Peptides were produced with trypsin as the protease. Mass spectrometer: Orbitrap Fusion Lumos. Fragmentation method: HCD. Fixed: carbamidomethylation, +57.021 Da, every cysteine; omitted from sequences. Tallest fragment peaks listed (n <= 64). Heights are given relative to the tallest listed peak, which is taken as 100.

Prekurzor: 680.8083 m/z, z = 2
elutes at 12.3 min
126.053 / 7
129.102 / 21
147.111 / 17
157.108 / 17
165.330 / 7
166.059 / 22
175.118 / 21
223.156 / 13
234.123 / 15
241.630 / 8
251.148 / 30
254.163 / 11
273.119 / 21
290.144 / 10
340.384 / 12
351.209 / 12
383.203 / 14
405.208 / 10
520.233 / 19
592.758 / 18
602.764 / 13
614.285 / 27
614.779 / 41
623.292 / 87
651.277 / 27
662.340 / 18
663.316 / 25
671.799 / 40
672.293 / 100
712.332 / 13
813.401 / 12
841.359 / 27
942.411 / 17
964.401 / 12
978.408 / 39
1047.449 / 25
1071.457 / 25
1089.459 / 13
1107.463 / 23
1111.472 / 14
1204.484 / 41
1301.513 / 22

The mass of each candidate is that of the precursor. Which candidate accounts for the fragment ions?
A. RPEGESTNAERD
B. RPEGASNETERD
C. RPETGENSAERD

Final answer: B, RPEGASNETERD. Looking at matched b and y ions, we get 10 for A, 12 for B and 10 for C.

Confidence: 99%
Peak annotations: b2 (254.163), y2-NH3 (273.119), y2 (290.144), b3 (383.203), y4 (520.233), y11^2+ (602.764), b11^2+ (614.285), precursor-H2O^2+ (671.799), precursor-NH3^2+ (672.293), b7 (712.332), b8 (841.359), b9 (942.411), y9 (978.408), b10 (1071.457), y10-H2O (1089.459), y10 (1107.463), y11 (1204.484)